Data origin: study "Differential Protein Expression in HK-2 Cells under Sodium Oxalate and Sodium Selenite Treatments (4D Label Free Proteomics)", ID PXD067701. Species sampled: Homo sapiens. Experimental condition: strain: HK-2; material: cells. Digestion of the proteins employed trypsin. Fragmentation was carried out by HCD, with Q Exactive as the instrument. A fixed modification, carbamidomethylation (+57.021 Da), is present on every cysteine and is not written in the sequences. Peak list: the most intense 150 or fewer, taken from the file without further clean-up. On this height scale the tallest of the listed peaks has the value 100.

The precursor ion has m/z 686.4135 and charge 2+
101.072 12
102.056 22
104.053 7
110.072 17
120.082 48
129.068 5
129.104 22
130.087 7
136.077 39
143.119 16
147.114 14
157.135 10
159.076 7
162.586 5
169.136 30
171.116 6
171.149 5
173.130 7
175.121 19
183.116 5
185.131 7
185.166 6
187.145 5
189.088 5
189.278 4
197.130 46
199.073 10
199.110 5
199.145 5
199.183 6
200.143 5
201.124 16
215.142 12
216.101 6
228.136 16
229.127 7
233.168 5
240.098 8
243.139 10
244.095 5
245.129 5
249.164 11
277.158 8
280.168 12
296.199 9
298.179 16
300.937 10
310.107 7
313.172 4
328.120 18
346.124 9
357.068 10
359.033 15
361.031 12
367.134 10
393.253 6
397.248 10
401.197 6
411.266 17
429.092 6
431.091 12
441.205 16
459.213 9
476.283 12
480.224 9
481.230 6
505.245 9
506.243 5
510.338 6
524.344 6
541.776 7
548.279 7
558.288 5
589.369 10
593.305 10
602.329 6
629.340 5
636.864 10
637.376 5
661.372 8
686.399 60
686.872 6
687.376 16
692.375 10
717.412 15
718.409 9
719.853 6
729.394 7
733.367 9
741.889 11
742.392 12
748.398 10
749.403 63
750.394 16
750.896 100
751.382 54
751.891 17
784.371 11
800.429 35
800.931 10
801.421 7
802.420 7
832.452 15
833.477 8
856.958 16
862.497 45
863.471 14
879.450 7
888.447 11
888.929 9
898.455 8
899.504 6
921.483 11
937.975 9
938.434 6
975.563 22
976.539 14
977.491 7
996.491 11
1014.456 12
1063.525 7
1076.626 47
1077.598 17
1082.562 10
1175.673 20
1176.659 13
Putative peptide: VPVTLIGEAVFAR
Probability correct: 0.99
Alternative assignments: n/a
Mods: none; Theoretical neutral mass: 1370.7922 Da; Intensity explained: 27%; Cleavages seen: 8 of 12; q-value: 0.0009; Protein: 6-phosphogluconate dehydrogenase, decarboxylating (PGD, P52209); Location: 276-288; Protein's organism: Homo sapiens; Measured neutral mass: 1370.812 Da; Termini: one end was not made by the enzyme; Order not shown by the fragments: E8-A12
Fragment assignments: [(102.056, "imm. E"), (120.082, "imm. F"), (169.136, "a2"), (175.121, "y1"), (197.130, "b2"), (229.127, "y2-NH3"), (280.168, "PVT-H2O internal"), (296.199, "b3"), (298.179, "PVT internal"), (397.248, "b4"), (411.266, "PVTL internal"), (510.338, "b5"), (636.864, "y12^2"), (692.375, "y6"), (749.403, "y7"), (862.497, "b9-H2O"), (975.563, "y9"), (1076.626, "y10"), (1175.673, "y11")]